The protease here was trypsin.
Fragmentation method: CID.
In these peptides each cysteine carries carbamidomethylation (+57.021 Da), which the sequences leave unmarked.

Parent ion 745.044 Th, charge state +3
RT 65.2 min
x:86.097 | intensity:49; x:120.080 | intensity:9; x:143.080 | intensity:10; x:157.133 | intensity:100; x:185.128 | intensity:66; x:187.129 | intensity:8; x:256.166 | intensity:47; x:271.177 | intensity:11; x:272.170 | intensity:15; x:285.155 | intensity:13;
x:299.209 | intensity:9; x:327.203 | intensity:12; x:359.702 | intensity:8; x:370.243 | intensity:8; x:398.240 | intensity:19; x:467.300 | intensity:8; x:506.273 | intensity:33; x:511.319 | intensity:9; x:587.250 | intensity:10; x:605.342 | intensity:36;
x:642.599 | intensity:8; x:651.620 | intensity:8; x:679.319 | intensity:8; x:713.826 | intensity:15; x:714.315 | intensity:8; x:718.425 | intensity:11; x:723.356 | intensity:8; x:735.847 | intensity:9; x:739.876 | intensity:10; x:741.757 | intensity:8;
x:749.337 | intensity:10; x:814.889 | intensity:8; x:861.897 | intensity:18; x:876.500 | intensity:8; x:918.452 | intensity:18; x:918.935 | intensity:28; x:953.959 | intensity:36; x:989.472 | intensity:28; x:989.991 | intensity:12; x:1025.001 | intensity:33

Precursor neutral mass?
That works out to 2232.110 Da: (m/z − 1.00728) × 3.

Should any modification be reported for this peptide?
Modifications to report: none.

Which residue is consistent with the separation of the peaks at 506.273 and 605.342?
Observed difference: 99.069. Matching residue: valine (V). Residue mass: 99.068.

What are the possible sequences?
1. AIAAALEDDRSDESALVAYPR [0.99]

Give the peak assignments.
86.097 is imm(L/I), 143.080 is int AA, 157.133 is a2, 185.128 is b2, 256.166 is b3, 272.170 is y2, 299.209 is a4, 327.203 is b4, 370.243 is a5, 398.240 is b5, 506.273 is y4, 511.319 is b6, 605.342 is y5, 679.319 is b13²⁺, 713.826 is b14-H2O²⁺, 714.315 is b14-NH3²⁺, 718.425 is y6, 739.876 is y13²⁺, 749.337 is b15-H2O²⁺, 814.889 is b16²⁺, 861.897 is y15²⁺, 876.500 is y8, 918.452 is y16²⁺, 953.959 is y17²⁺, 989.472 is y18²⁺, 1025.001 is y19²⁺

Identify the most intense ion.
The peak at m/z 157.133 is assigned to a2, which represents the first 2 residues (AI), charge 1+, minus CO.